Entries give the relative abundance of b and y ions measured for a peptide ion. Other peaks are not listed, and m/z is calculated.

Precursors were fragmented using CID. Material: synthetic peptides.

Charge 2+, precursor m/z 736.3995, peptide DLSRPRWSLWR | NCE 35
229.118	1	b2
285.156	1	b5(2+)
316.150	1	b3
361.198	1	y2
363.206	1	b6(2+)
374.200	1	y5(2+)
452.251	1	y6(2+)
456.246	1	b7(2+)
472.251	4	b4
474.282	1	y3
499.762	1	b8(2+)
500.777	2	y7(2+)
556.304	2	b9(2+)
561.314	2	y4
569.304	1	b5
578.828	2	y8(2+)
622.344	8	y9(2+)
649.344	15	b10(2+)
678.886	100	y10(2+)
725.405	5	b6
747.394	5	y5
903.495	1	y6
911.485	1	b7
998.517	1	b8
1000.548	6	y7
1111.601	1	b9
1156.649	1	y8
1243.681	1	y9
1297.680	3	b10
1356.765	1	y10

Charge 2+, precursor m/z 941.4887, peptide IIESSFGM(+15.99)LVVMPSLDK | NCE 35
356.218	5	b3
375.224	2	y3
443.250	3	b4
462.256	2	y4
501.289	2	y9(2+)
530.282	3	b5
559.309	7	y5
603.317	3	y11(2+)
677.350	4	b6
690.349	7	y6
720.367	7	y13(2+)
734.372	53	b7
789.417	4	y7
828.405	12	y15(2+)
881.407	100	b8
884.947	14	y16(2+)
888.486	40	y8
994.491	33	b9
1001.570	61	y9
1093.560	2	b10
1148.605	46	y10
1192.628	3	b11
1205.627	4	y11
1323.669	5	b12
1352.695	3	y12
1420.721	3	b13
1439.727	1	y13
1507.754	3	b14
1620.838	1	b15
1735.865	50	b16

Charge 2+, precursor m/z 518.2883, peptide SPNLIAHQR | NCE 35
175.119	4	y1
185.092	6	b2
256.140	1	y4(2+)
299.135	12	b3
303.178	22	y2
312.682	3	y5(2+)
367.203	2	b7(2+)
369.224	6	y6(2+)
412.219	42	b4
426.246	33	y7(2+)
431.233	1	b8(2+)
440.236	41	y3
474.772	26	y8(2+)
511.274	100	y4
525.303	6	b5
596.340	9	b6
624.358	92	y5
733.399	15	b7
737.442	29	y6
851.485	14	y7
861.458	7	b8
948.537	1	y8

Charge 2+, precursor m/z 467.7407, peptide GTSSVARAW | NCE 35
159.076	10	b2
205.097	24	y1
246.108	1	b3
252.140	1	y4(2+)
276.134	9	y2
301.674	3	y5(2+)
330.177	1	b7(2+)
333.140	16	b4
345.190	2	y6(2+)
388.706	36	y7(2+)
432.209	43	b5
432.235	43	y3
439.230	10	y8(2+)
503.246	100	b6
503.272	100	y4
602.341	55	y5
659.347	12	b7
689.373	19	y6
730.384	29	b8
776.405	23	y7
877.453	1	y8

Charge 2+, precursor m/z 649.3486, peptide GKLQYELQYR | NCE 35
186.124	5	b2
299.208	14	b3
338.182	25	y2
360.190	1	b6(2+)
416.732	1	b7(2+)
427.266	8	b4
466.241	25	y3
500.248	1	y7(2+)
556.790	7	y8(2+)
562.293	3	b9(2+)
579.325	34	y4
590.330	12	b5
620.838	7	y9(2+)
708.367	45	y5
719.372	10	b6
832.456	11	b7
871.431	100	y6
960.515	10	b8
999.489	66	y7
1112.573	75	y8
1123.578	9	b9

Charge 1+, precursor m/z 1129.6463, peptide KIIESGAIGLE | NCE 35
355.270	1	b3
431.250	1	y4
484.313	4	b4
502.287	1	y5
559.309	1	y6
571.345	9	b5
628.366	8	b6
646.341	3	y7
699.404	22	b7
775.383	3	y8
812.488	85	b8
869.509	25	b9
888.467	4	y9
982.593	100	b10
1001.551	2	y10

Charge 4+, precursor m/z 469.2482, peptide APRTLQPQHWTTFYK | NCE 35
147.113	1	y1
169.097	1	b2
229.126	1	y3(2+)
270.169	2	b5(2+)
279.650	1	y4(2+)
310.176	1	y2
328.164	1	y7(3+)
330.174	1	y5(2+)
334.198	23	b6(2+)
343.858	1	b9(3+)
382.724	1	b7(2+)
403.201	12	y9(3+)
405.884	1	b10(3+)
423.213	2	y6(2+)
426.246	1	b4
439.567	2	b11(3+)
445.888	1	y10(3+)
446.754	1	b8(2+)
473.249	1	b12(3+)
483.582	1	y11(3+)
491.743	1	y7(2+)
515.283	4	b9(2+)
517.265	1	y12(3+)
539.330	5	b5
555.772	1	y8(2+)
558.292	1	y4
569.298	4	y13(3+)
576.627	1	b14(3+)
601.649	15	y14(3+)
604.298	100	y9(2+)
608.323	1	b10(2+)
659.340	6	y5
667.389	3	b6
668.328	3	y10(2+)
709.370	1	b12(2+)
764.441	1	b7
775.394	1	y12(2+)
782.905	1	b13(2+)
845.419	1	y6
864.436	1	b14(2+)
892.500	1	b8
982.478	1	y7
1110.537	1	y8